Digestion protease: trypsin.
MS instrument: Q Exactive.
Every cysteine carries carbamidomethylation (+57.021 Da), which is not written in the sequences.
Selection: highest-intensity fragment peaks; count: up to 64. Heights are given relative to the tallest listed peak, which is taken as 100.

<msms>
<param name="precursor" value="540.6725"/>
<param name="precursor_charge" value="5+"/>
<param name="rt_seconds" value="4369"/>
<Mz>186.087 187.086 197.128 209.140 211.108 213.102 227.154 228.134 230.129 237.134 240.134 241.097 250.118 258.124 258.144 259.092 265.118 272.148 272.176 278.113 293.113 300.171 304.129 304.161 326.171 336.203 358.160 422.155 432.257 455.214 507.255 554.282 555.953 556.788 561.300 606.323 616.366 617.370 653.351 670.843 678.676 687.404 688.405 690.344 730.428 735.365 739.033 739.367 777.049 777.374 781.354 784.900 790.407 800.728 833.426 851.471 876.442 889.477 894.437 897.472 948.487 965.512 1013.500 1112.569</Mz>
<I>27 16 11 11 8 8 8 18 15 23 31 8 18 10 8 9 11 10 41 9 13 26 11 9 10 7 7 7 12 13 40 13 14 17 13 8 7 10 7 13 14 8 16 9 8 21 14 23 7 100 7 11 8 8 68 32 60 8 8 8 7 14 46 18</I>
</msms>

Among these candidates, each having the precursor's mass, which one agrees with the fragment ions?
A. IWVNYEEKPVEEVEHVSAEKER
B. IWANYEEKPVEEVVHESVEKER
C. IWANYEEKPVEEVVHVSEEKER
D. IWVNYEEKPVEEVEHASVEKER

It's C: IWANYEEKPVEEVVHVSEEKER.

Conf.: high, 99%
Identified fragments: [(186.087, "int(AN)"), (197.128, "int(PV)"), (209.140, "int(VH-CO)"), (230.129, "int(WA-CO)"), (237.134, "int(VH)"), (240.134, "int(EK-H2O)"), (250.118, "int(NY-CO)"), (258.124, "int(WA)"), (258.144, "int(EK)"), (259.092, "int(EE)"), (265.118, "int(YE-CO)"), (272.148, "y(4)-H2O++"), (272.176, "a(2)"), (278.113, "int(NY)"), (293.113, "int(YE)"), (300.171, "b(2)"), (304.161, "y(2)"), (326.171, "int(PVE)"), (336.203, "int(VVH)"), (358.160, "int(VEE)"), (422.155, "int(YEE)"), (432.257, "y(3)"), (455.214, "int(PVEE)"), (507.255, "y(8)++"), (554.282, "int(PVEEV)"), (555.953, "y(14)+++"), (556.788, "y(9)++"), (561.300, "y(4)"), (606.323, "y(10)++"), (653.351, "int(PVEEVV)"), (670.843, "y(11)++"), (690.344, "y(5)"), (735.365, "y(12)++"), (739.033, "y(18)+++"), (739.367, "y(18)+++ isotope"), (777.049, "y(19)+++"), (777.374, "y(6)"), (784.900, "y(13)++"), (800.728, "y(20)+++"), (833.426, "y(14)++"), (876.442, "y(7)"), (897.472, "y(15)++"), (1013.500, "y(8)"), (1112.569, "y(9)")]